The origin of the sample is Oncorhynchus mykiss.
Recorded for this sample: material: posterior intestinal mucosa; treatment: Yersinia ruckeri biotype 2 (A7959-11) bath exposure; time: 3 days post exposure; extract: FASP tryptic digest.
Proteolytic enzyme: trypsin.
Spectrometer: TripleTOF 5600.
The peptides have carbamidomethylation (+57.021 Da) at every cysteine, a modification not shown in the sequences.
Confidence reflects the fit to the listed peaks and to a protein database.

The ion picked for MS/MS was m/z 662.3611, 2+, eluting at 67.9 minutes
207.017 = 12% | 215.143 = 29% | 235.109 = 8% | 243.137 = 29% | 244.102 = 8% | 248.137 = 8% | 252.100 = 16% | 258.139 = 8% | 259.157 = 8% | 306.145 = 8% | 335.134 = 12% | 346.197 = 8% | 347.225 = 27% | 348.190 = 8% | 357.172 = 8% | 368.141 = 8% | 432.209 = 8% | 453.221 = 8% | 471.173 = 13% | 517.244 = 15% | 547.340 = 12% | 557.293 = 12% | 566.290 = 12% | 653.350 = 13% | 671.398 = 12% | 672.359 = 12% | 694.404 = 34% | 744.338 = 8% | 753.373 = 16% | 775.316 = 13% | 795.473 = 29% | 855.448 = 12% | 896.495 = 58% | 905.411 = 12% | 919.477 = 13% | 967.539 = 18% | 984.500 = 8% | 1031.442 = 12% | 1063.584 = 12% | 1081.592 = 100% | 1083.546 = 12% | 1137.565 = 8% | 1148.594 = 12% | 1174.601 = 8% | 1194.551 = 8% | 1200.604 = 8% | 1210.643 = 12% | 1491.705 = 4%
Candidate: LENATTFLSSLK
Conf.: almost certain
Mods: none
Chemical formula: C59H98N14O20
Calculated monoisotopic mass: 1322.7082 Da
Error: -0.4 ppm
Matched intensity: 52%
Precursor neutral mass: 1322.708 Da
Fragment assignments: 215.143: a2 | 243.137: b2 | 347.225: y3 | 348.190: internal FLS | 357.172: b3 | 547.340: y5 | 653.350: parent-H2O^2 | 694.404: y6 | 795.473: y7 | 896.495: y8 | 967.539: y9 | 1063.584: y10-H2O | 1081.592: y10 | 1210.643: y11